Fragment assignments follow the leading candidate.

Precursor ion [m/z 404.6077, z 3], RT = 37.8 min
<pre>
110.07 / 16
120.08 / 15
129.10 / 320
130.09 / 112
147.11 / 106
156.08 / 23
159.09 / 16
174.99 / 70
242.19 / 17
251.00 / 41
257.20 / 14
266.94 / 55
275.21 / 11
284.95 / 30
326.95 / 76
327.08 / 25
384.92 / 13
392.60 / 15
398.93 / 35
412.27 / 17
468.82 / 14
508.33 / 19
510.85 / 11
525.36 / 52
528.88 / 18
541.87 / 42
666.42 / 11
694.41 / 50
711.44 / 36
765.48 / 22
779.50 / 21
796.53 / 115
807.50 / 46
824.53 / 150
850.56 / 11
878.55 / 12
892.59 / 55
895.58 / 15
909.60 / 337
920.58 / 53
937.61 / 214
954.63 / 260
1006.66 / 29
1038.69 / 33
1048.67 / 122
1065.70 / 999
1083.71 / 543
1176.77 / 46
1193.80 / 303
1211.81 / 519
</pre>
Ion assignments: y1 = 147.11 | y2 = 275.21 | b4 = 525.36 | b5 = 711.44 | b6 = 824.53 | b7 = 937.61 | b8 = 1065.70 | y1-H2O = 129.10 | y1-NH3 = 130.09 | y2-H2O = 257.20 | b4-NH3 = 508.33 | b5-NH3 = 694.41 | b6-NH3 = 807.50 | b7-NH3 = 920.58 | b8-NH3 = 1048.67 | a6 = 796.53 | p-NH3 3+ = 398.93 | p = 1211.81 | immonium W = 159.09
Rank 1: RLVRWLLKK
Estimated probability: 99%
Other candidates: none close
Modified residues: none
Precursor mass error: -1.1 ppm
Intensity explained: 58%
Bonds covered: 5 of 8
From protein: Sterol regulatory element-binding protein 2 (SREBF2, Q12772)
Protein's organism: Homo sapiens
Observed mass: 1210.801 Da

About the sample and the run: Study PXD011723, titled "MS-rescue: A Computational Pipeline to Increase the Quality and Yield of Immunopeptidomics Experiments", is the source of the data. The biological material was derived from Homo sapiens. Conditions of this sample: strain: Jurkat; material: cells; health: T-cell acute lymphoblastic leukemia; treatment: lysis with sodium deoxycholate; dose: 0.25% (w/v); extract: HLA class I immunoprecipitation (W6/32); fraction: pooled even fractions. Prep note: protease digestion skipped. Acquisition instrument: Orbitrap Fusion Lumos.